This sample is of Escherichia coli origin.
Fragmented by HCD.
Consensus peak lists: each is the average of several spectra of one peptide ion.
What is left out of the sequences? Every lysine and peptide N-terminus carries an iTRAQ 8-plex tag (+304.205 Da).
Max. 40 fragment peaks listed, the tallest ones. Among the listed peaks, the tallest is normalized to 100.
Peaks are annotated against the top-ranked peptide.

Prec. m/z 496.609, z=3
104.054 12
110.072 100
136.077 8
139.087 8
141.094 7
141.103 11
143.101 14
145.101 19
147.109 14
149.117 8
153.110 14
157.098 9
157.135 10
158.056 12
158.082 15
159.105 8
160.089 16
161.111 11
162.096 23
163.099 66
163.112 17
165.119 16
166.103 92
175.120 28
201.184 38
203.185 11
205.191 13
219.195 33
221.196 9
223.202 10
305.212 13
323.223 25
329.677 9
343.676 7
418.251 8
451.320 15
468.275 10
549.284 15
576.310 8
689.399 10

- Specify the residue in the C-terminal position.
  Arginine, R.

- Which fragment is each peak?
  immonium H at 110.072; y1 at 175.120; cleaved tag at 305.212; b3 2+ at 343.676; y4 at 418.251; b2 at 549.284; y6 at 576.310; y7 at 689.399

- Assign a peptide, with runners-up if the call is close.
  EN[+0.9840]HIIASGSVR - 0.99